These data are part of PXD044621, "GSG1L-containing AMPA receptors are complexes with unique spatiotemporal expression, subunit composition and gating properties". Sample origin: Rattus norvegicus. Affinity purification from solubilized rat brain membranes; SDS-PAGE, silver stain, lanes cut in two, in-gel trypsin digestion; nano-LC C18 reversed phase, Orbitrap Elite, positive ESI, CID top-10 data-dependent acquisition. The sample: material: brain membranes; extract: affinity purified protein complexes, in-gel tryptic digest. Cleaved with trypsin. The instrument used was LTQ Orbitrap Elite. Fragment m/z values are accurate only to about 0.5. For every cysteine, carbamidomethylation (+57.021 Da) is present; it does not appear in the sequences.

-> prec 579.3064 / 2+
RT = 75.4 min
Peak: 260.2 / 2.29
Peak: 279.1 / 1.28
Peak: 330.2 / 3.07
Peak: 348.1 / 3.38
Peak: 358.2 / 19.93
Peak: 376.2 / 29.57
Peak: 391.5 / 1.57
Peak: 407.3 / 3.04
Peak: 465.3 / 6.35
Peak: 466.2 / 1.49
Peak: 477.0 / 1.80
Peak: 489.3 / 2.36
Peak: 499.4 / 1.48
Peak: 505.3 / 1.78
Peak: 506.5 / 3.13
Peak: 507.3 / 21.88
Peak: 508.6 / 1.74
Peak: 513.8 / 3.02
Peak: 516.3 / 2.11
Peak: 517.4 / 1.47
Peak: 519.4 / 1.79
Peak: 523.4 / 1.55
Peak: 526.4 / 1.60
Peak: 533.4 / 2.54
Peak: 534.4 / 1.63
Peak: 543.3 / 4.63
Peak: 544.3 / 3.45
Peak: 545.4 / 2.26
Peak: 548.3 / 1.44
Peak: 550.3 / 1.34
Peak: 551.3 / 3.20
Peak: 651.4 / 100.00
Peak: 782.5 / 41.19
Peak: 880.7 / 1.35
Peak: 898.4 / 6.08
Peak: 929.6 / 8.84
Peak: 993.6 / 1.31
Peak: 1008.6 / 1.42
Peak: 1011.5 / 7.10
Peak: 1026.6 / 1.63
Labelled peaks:
* 260.2 = y2
* 348.1 = a3
* 358.2 = b3-H2O
* 376.2 = b3
* 407.3 = y3
* 465.3 = y7++
* 489.3 = b4-H2O
* 507.3 = b4
* 651.4 = y5
* 782.5 = y6
* 898.4 = b7
* 929.6 = y7
* 1011.5 = b8
Call: [Formyl]-LSFMPFFLK (confidence 75%); else LS[Formyl]FMPFFLK (confidence 10%); else anything else (confidence 15%)
The doubt is over which residue is modified.
Source protein: Dihydrolipoamide acetyltransferase component of pyruvate dehydrogenase complex (Dbt, F7EMY8)
Residues: 305-313